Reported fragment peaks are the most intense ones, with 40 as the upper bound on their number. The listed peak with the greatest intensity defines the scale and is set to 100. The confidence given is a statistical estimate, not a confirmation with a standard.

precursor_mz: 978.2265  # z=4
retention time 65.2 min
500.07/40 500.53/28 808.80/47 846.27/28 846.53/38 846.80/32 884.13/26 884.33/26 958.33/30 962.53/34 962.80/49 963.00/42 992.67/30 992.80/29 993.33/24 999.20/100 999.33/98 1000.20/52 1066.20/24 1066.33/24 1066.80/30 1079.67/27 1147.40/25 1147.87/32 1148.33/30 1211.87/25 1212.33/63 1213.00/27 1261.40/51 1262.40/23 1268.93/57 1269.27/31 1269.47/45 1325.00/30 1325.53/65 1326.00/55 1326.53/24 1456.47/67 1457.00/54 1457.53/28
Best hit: none found
Precursor neutral mass: 3908.877 Da

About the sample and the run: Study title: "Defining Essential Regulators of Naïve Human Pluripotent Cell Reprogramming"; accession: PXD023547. Sample from Homo sapiens. Sample details: material: pluripotent stem cell chromatin; extract: anti-PCGF3+5 chromatin immunoprecipitation (RIME). Digestion was done with trypsin. Fragment spectra were generated by CID and measured on Orbitrap Fusion Lumos. Expect fragment mass errors of up to 0.5 m/z.